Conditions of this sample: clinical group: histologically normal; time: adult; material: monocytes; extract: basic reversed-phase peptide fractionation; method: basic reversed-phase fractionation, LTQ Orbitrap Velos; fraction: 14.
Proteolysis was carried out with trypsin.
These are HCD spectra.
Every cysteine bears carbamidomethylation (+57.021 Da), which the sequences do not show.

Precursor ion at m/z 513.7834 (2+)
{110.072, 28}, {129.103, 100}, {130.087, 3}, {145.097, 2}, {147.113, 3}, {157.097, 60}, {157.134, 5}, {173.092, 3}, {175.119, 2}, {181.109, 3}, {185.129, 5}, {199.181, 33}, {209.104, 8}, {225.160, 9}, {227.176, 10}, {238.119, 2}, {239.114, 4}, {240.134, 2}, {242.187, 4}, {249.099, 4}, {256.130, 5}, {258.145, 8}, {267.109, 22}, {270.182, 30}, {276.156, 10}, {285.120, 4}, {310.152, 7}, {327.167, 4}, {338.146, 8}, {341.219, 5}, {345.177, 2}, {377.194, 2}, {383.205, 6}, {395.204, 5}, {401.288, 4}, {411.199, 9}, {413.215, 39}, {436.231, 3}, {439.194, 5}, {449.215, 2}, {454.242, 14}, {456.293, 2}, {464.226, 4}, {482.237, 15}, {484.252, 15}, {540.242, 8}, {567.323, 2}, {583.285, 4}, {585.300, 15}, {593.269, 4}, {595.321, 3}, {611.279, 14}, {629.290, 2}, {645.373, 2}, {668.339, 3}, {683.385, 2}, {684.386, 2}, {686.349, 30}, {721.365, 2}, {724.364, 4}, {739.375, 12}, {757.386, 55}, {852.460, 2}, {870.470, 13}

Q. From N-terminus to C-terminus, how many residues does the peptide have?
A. Residues: 9.

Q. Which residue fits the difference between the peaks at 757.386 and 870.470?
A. The peaks are 113.084 apart, matching leucine or isoleucine (L/I) with residue mass 113.084.

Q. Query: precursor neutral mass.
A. Multiplying (m/z − 1.00728) by 2 gives a neutral mass of 1025.552 Da.

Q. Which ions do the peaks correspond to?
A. 129.103 a1, 157.097 b1, 757.386 y7, 413.215 y3, 686.349 y6, 270.182 b2, 110.072 imm. H, 267.109 HE internal, 484.252 y4, 585.300 y5, 870.470 y8, 739.375 y7-18, 276.156 y2, 411.199 TTAH internal, 258.145 y2-18, 338.146 AHE internal, 209.104 AH internal, 310.152 TAH internal, 439.194 TAHE internal, 157.134 IA-28 internal, 341.219 b3, 185.129 IA internal, 395.204 y3-18, 249.099 HE-18 internal, 239.114 HE-28 internal, 242.187 a2, 147.113 y1, 181.109 AH-28 internal, 668.339 y6-18, 173.092 AT internal, 130.087 y1-17, 852.460 y8-18, 345.177 ATTA internal, 145.097 AT-28 internal

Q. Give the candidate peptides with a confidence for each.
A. [Carbamyl]-LIATTAHEK
Certainty: 99%

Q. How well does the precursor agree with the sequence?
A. Taking 513.7826 as the calculated m/z, the error equals +1.6 ppm.

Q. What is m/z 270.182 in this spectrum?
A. The ion b2 gives the peak at m/z 270.182; it corresponds to the first 2 residues (LI), charge 1+.

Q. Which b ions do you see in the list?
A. b1, b2 and b3.